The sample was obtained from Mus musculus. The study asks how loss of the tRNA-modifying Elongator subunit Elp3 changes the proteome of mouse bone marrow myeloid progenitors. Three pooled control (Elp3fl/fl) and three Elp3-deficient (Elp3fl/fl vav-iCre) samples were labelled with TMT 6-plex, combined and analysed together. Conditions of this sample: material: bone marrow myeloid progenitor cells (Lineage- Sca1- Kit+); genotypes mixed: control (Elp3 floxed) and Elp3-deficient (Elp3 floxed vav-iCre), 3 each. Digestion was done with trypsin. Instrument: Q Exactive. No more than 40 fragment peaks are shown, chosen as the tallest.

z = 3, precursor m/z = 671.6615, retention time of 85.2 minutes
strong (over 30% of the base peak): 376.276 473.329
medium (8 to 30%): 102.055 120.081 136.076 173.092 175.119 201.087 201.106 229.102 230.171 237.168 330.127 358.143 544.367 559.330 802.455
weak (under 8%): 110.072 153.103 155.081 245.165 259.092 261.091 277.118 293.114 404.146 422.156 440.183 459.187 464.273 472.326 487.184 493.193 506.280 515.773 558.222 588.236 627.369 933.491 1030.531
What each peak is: 376.276 -> y1 | 473.329 -> y2 | 237.168 -> y2^2+ | 544.367 -> y3 | 802.455 -> y5 | 933.491 -> y6 | 515.773 -> y7^2+ | 201.087 -> b2 | 330.127 -> b3 | 493.193 -> b4 | 173.092 -> a2 | 201.106 -> internal-PM-CO | 229.102 -> internal-PM | 259.092 -> internal-EE | 261.091 -> internal-ME | 277.118 -> internal-EF | 293.114 -> internal-EY | 358.143 -> internal-PME | 404.146 -> internal-EEY-H2O | 422.156 -> internal-EEY | 440.183 -> internal-YEF | 487.184 -> internal-PMEE | 558.222 -> internal-PMEEA | 102.055 -> E immonium | 120.081 -> F immonium | 136.076 -> Y immonium | 230.171 -> tag ion
Peptide call: AEEYEFLTPMEEAPK[+229.1629], 0.99
Formula: C88[13C]4H138N17[15N]O30S | Monoisotopic mass: 2011.9652 Da | Mass error: -1.2 ppm | Protein: Rho GDP-dissociation inhibitor 1 (Arhgdia, Q99PT1) | Location: 153-167 | Species: Mus musculus | Measured neutral mass: 2011.963 Da | Residues whose order the peaks leave open: A1-E2, E5-T8